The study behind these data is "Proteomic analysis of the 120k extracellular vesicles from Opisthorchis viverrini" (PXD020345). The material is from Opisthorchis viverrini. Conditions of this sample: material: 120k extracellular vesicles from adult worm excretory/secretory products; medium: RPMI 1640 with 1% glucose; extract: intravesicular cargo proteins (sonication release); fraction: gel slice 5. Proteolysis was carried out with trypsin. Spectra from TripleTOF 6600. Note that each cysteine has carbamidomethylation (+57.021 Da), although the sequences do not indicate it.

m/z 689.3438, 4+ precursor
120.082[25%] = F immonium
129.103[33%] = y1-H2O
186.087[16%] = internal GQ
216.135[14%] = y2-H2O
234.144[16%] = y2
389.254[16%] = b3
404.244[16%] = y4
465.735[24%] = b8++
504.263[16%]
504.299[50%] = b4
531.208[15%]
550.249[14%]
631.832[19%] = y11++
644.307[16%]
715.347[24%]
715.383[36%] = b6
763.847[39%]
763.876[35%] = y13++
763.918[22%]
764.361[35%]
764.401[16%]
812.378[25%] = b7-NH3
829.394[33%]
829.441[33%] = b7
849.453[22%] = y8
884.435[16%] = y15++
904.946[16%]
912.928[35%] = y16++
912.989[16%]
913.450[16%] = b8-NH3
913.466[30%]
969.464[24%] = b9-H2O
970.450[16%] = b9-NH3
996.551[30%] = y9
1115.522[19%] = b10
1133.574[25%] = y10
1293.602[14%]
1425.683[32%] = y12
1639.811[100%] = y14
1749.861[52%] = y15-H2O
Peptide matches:
#1 KLFDPNNTGQITYEHFCATLGISK (0.99)
Theoretical neutral mass: 2753.3483 Da | Precursor mass error: -0.8 ppm | Explained intensity: 71% | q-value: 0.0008 | Protein: EF-hand domain-containing protein (T265_08043, A0A074ZAE8) | Location: 45-68 | Protein's organism: Opisthorchis viverrini | Observed mass: 2753.346 Da | Order not fixed by the main ion series: K1-F3, P5-N6, C17-L20, G21-I22, S23-K24